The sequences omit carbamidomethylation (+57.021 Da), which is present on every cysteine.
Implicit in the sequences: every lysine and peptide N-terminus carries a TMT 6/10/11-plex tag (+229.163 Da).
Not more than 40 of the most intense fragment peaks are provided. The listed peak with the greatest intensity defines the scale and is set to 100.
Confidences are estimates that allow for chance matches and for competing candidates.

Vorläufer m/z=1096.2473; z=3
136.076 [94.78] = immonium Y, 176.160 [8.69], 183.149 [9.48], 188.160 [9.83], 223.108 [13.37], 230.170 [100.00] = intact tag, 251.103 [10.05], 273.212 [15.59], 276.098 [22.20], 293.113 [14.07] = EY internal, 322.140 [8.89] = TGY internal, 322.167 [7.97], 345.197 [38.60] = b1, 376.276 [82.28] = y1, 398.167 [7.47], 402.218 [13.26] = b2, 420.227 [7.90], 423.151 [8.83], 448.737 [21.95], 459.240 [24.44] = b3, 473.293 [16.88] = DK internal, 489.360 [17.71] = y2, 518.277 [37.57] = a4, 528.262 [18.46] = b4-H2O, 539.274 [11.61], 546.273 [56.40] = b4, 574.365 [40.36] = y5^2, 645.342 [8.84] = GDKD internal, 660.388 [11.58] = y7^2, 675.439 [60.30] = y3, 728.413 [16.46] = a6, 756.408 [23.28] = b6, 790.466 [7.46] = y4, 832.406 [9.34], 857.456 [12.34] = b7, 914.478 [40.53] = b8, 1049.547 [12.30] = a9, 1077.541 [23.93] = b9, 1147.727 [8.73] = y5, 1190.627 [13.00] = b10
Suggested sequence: DGGSPITGYLVEYQEEGDKDWIK
Conf.: 99%
Elemental formula: C140[13C]12H231N30[15N]3O47 | Bond coverage: 15 of 22 | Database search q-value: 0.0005 | From protein: Titin (Ttn, A2ASS6) | Protein positions: 19225-19247 | Taxon: Mus musculus | Stretches of unproven order: P5-I6, V11-E16, G17-D18

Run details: Sample species: Mus musculus. Sample conditions: strain: C57BL/6 background; material: tibialis anterior muscle; health: mixed: healthy and Duchenne muscular dystrophy models; time: 80 weeks of age; multiplexed genotypes: wild type, mdx, mdx52 (3 mice each); fraction: IEF fraction 24. The sample was digested using trypsin. Instrument and fragmentation method: Q Exactive, HCD.